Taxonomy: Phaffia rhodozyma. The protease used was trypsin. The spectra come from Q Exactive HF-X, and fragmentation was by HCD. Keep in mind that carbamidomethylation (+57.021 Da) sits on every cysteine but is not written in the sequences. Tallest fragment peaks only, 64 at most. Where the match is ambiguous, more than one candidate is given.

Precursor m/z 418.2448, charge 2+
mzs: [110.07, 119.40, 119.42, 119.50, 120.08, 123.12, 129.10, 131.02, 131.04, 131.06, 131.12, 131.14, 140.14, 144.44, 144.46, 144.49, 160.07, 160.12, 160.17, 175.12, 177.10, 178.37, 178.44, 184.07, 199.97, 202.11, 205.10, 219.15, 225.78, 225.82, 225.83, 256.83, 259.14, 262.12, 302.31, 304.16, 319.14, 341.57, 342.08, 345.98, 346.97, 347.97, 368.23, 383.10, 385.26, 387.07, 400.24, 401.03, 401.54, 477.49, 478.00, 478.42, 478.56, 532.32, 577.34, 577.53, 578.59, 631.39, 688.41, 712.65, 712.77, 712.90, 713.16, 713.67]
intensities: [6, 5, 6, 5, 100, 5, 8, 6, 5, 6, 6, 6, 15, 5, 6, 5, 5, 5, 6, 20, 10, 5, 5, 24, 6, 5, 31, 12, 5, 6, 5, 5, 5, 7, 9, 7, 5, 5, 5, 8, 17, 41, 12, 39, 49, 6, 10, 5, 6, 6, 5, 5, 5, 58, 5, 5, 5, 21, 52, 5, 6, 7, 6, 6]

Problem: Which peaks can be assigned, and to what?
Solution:
imm(F) 120.08
y1 175.12
a2 177.10
b2 205.10
b3 304.16
y3-NH3 368.23
y3 385.26
y4 532.32
y5 631.39
y6 688.41

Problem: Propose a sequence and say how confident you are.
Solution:
1) FGVFPLR - 98%

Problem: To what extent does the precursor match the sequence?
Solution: Since the calculated m/z is 418.2449, the error works out to -0.2 ppm.

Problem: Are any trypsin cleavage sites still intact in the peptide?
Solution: Missed cleavages: none.

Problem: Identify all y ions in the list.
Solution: y1, y3, y4, y5 and y6.

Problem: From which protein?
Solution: DNA topoisomerase 2 (A0A0F7SSL3), residues 568 to 574.